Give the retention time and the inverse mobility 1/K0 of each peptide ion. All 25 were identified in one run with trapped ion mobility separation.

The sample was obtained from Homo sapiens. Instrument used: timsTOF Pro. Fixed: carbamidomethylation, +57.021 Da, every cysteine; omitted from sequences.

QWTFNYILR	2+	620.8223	76.2	0.955
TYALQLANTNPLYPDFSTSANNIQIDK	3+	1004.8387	87.9	1.033
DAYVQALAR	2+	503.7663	41.2	0.830
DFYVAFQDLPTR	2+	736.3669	78.8	0.997
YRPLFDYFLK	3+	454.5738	75.4	0.775
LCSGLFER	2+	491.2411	42.1	0.829
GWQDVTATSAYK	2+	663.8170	45.4	0.947
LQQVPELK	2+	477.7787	37.6	0.837
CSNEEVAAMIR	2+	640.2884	42.1	0.917
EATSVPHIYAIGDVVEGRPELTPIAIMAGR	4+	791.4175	88.4	0.965
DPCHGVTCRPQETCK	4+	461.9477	18.5	0.809
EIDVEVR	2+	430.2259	34.7	0.810
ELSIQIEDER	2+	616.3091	49.0	0.923
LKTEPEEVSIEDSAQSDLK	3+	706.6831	47.5	0.913
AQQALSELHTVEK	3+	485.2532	34.3	0.788
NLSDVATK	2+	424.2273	21.7	0.778
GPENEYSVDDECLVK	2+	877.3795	49.0	1.061
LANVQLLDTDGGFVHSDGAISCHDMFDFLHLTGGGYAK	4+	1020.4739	94.0	0.991
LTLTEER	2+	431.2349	28.6	0.797
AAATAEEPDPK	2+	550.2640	18.2	0.845
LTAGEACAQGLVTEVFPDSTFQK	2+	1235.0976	82.0	1.291
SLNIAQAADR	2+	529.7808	35.3	0.840
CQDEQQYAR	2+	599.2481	14.4	0.910
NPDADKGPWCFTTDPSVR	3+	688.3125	55.5	0.869
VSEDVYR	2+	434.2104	22.9	0.767